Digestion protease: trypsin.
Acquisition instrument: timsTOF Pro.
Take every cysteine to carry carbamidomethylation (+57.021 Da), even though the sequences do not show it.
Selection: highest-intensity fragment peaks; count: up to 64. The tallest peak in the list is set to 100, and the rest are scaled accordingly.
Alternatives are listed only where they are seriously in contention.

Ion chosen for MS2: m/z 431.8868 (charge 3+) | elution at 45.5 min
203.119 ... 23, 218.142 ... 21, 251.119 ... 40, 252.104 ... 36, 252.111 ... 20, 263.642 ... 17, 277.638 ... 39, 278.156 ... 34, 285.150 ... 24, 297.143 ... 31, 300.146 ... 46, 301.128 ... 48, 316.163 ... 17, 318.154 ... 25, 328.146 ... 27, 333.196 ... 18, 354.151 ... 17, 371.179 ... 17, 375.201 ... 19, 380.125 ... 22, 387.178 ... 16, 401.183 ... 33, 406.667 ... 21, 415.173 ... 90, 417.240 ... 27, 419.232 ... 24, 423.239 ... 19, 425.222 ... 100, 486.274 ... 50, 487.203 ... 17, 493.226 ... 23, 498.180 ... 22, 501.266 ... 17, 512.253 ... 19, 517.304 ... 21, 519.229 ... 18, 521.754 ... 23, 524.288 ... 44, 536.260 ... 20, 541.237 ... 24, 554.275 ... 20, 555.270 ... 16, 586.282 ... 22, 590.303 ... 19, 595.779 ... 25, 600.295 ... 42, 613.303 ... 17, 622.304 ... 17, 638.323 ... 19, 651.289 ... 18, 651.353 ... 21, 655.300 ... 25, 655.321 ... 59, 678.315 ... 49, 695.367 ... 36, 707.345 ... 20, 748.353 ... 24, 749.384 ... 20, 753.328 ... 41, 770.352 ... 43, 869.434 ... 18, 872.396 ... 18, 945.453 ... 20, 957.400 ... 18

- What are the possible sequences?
  AYHNLGNVFMK, very strong

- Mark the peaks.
  278.16 → y2
300.15 → b5(2+)
354.15 → b3-H2O
415.17 → internal-YHN
425.22 → y3
521.75 → y9-NH3(2+)
524.29 → y4
638.32 → y5
678.32 → y6-NH3
695.37 → y6
753.33 → b7-NH3
770.35 → b7
869.43 → b8

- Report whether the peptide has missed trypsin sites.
  None were missed.

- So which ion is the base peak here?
  m/z 425.222 is identified as y3, representing the last 3 residues (FMK), charge 1+.

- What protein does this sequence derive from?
  Tetratricopeptide repeat-containing protein (SAMN05444388_10994, A0A1M5S280), residues 94 to 104.